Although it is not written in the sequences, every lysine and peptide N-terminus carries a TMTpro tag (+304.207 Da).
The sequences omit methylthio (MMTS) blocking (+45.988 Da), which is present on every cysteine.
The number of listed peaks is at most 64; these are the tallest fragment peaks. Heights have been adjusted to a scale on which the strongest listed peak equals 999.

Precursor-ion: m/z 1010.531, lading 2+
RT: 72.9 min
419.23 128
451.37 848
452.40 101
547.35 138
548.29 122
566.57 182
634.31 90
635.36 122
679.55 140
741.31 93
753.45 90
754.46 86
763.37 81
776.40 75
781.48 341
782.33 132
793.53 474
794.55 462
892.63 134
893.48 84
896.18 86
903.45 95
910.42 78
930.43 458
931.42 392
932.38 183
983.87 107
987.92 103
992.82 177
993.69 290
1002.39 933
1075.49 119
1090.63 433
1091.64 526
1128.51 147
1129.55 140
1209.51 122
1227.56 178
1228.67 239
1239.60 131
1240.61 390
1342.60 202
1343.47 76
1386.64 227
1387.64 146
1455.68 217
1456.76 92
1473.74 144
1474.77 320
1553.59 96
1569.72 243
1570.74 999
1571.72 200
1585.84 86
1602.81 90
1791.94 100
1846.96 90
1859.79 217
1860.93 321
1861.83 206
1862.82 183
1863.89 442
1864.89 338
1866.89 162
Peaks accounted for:
* 419.23 = b1+
* 451.37 = y1+
* 452.40 = y1+ M+1
* 547.35 = b2+
* 566.57 = y2+
* 634.31 = b3+
* 679.55 = y3+
* 753.45 = a4+
* 763.37 = b4-H2O+
* 776.40 = y4-NH3+
* 781.48 = b4+
* 782.33 = b4+ M+1
* 793.53 = y4+
* 892.63 = y5+
* 893.48 = y5+ M+1
* 930.43 = b5+
* 993.69 = y6+
* 1002.39 = prec-NH3++
* 1090.63 = y7+
* 1128.51 = b7+
* 1209.51 = b8-H2O+
* 1227.56 = b8+
* 1239.60 = y8+
* 1386.64 = y9+
* 1387.64 = y9+ M+1
* 1455.68 = y10-H2O+
* 1473.74 = y10+
* 1569.72 = b11+
ID: NQSFCPTVNLDK [99%]
Modifications: only the fixed ones
Formula: C75[13C]14H144N18[15N]4O26S2
Matched intensity: 46%
Cleavages seen: 11 of 11
From protein: Large ribosomal subunit protein uL15 (RPL27A, P46776)
Protein positions: 66-77
Taxon: Homo sapiens
Precursor neutral mass: 2019.047 Da

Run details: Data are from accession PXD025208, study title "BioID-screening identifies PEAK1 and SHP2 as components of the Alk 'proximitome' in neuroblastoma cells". Organism: Homo sapiens. Sample conditions: strain: neuroblastoma cell line expressing inducible ALK-BirA*; material: cells; extract: streptavidin pull-down of biotinylated proteins. Digest: trypsin. These are CID spectra acquired on Orbitrap Fusion Lumos. The fragment scans are low resolution (about ±0.5 m/z).